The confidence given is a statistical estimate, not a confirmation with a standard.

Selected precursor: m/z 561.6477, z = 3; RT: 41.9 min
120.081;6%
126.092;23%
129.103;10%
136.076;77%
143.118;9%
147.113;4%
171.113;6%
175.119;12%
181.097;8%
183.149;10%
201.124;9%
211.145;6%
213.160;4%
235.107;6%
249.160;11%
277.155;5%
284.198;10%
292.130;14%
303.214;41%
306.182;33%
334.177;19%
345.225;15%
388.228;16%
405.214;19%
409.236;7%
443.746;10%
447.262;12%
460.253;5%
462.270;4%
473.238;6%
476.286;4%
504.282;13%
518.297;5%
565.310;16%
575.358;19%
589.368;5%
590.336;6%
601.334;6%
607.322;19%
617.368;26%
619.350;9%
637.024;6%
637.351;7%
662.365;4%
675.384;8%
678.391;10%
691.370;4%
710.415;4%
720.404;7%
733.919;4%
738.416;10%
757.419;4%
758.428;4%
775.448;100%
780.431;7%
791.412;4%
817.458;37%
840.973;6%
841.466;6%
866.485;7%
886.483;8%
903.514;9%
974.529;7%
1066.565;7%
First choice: [Acetyl]-KYAVLYQPLFDKR
Reliability: 0.99
Elemental formula: C81H123N19O20
Calculated monoisotopic mass: 1681.9192 Da
Mass error: +1.2 ppm
Matched intensity: 69%
Backbone bonds with an ion: 11 of 12
Protein: Nucleosome assembly protein 1-like 1 (NAP1L1, P55209)
Taxon: Homo sapiens
Precursor neutral mass: 1681.921 Da
Peaks accounted for: y6 (775.448), imm. Y (136.076), y2 (303.214), a2 (306.182), b5 (617.368), b3 (405.214), b2 (334.177), y4 (565.310), y6^2 (388.228), internal YQ (292.130), b4 (504.282), internal YAVL (447.262), y1 (175.119), internal LY-CO (249.160), internal PL-CO (183.149), y5 (678.391), internal AVL (284.198), y7-NH3^2 (443.746), y7 (903.514), a1 (143.118), y7-NH3 (886.483), y11^2 (675.384), y8 (1066.565), b6 (780.431), imm. F (120.081), b1 (171.113), internal PL (211.145), internal PLFD (473.238), internal YA (235.107), internal PLFDK (601.334), y9^2 (590.336), a5 (589.368), internal LY (277.155), a4 (476.286), y6-NH3 (758.428), internal VL (213.160)

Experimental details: Sample species: Homo sapiens. Proteins were proteolysed with trypsin. Tandem mass spectra were obtained by HCD.